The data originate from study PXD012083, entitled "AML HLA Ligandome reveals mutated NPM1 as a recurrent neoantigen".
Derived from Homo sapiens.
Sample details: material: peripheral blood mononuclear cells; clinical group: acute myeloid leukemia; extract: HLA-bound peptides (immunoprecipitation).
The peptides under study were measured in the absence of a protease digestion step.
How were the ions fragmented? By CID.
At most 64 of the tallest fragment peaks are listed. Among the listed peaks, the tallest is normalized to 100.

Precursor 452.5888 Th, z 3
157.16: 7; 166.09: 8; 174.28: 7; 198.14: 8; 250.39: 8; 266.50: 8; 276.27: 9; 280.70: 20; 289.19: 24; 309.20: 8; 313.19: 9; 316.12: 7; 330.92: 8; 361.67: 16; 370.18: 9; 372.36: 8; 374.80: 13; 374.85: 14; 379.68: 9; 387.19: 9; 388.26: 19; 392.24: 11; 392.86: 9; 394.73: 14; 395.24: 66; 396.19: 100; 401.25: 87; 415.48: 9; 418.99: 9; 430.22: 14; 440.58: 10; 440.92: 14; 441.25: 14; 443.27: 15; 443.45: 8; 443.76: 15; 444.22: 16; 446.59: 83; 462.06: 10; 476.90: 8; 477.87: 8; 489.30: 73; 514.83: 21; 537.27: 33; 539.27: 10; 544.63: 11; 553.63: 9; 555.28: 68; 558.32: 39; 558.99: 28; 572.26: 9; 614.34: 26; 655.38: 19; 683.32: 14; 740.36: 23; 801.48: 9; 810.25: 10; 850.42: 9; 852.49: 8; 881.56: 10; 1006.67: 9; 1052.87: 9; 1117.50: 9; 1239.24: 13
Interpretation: [-17.0265]-QTDKVPSKTVAAK
Posterior probability: 99%
Could also be: none found
Modifications: cyclisation to pyroglutamate on the N-terminus
Formula: C59H102N16O20
Calculated mass: 1354.7456 Da
Error: -0.8 ppm
Explained intensity: 38%
Backbone bonds with an ion: 6 of 12
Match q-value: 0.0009
Precursor neutral mass: 1354.745 Da
Residues the ladder does not order: Q1-D3, K4-V5, P6-S7, A11-K13
Peak labels: 289.19 is y3 | 309.20 is y6^2 | 361.67 is b7-17^2 | 370.18 is b7^2 | 388.26 is y4 | 392.24 is y8-18^2 | 401.25 is y8^2 | 446.59 is parent-18^3 | 489.30 is y5 | 514.83 is y10^2 | 537.27 is b5-18 | 555.28 is b5 | 801.48 is y8